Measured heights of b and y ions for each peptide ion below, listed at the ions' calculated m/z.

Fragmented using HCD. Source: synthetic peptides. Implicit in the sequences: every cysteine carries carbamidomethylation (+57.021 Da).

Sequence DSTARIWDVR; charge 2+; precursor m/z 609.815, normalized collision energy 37
175.12	15	y1
203.07	1	b2
274.19	100	y2
304.11	1	b3
375.15	1	b4
389.21	1	y3
415.71	1	b7++
422.74	1	y6++
458.26	1	y7++
473.22	1	b8++
508.79	1	y8++
531.25	5	b5
552.30	5	y9++
575.29	3	y4
644.34	1	b6
688.38	4	y5
830.42	12	b7
945.44	36	b8
1044.51	1	b9

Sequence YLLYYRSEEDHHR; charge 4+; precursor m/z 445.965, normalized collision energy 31
156.59	2	y2++
175.12	21	y1
225.12	20	y3++
277.15	13	b2
282.64	5	y4++
312.18	15	y2
347.16	1	y5++
390.24	2	b3
410.19	3	y9+++
449.24	27	y3
455.19	1	y7++
464.54	14	y10+++
490.56	1	b11+++
502.24	35	y11+++
533.24	4	y8++
536.25	1	b12+++
539.93	3	y12+++
564.26	5	y4
614.78	48	y9++
666.81	2	b10++
693.31	3	y5
696.31	100	y10++
752.85	19	y11++
822.35	1	y6
909.38	2	y7

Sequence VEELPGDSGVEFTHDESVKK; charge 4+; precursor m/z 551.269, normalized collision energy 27
147.11	17	y1
229.12	42	b2
275.21	4	y2
358.16	49	b3
421.72	4	y7++
440.23	7	y11+++
459.23	5	y12+++
461.31	4	y4
471.24	50	b4
472.25	20	y8++
488.24	27	y13+++
545.78	28	y9++
577.94	65	y16+++
610.30	100	y10++
615.64	10	y17+++
625.32	7	b6
658.65	18	y18+++
659.84	33	y11++
688.35	82	y12++
731.86	46	y13++
740.35	13	b7
817.89	17	y15++
842.44	6	y7
866.41	29	y16++
884.40	14	b9

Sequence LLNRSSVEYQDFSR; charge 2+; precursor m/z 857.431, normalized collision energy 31
175.12	24	y1
227.18	8	b2
262.15	5	y2
409.22	100	y3
497.32	15	b4
524.25	8	y4
531.78	3	b9++
584.35	4	b5
652.30	7	y5
653.33	6	b11++
671.38	4	b6
687.33	8	y11++
744.35	7	y12++
770.45	9	b7
815.37	27	y6
899.49	39	b8
944.41	14	y7
1043.48	9	y8
1062.56	11	b9
1130.51	15	y9
1190.62	6	b10
1217.54	36	y10
1305.64	93	b11
1452.71	4	b12
1539.74	6	b13

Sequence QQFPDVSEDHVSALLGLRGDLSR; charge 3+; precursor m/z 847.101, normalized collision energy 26
175.12	4	y1
257.12	22	b2
375.24	5	y3
404.19	16	b3
747.43	15	y14++
804.94	5	y15++
869.47	7	y16++
912.98	35	y17++
962.52	17	y18++
1020.03	11	y19++
1068.56	100	y20++
1142.09	41	y21++

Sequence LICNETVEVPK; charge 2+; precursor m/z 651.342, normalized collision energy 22
147.11	1	y1
227.18	34	b2
244.17	53	y2
343.23	12	y3
387.21	15	b3
472.28	9	y4
501.25	1	b4
538.26	100	y9++
571.34	4	y5
594.80	17	y10++
630.29	6	b5
672.39	16	y6
731.34	1	b6
801.44	7	y7
830.41	3	b7
915.48	28	y8
959.45	7	b8
1058.52	20	b9
1075.51	91	y9
1155.57	1	b10
1188.59	3	y10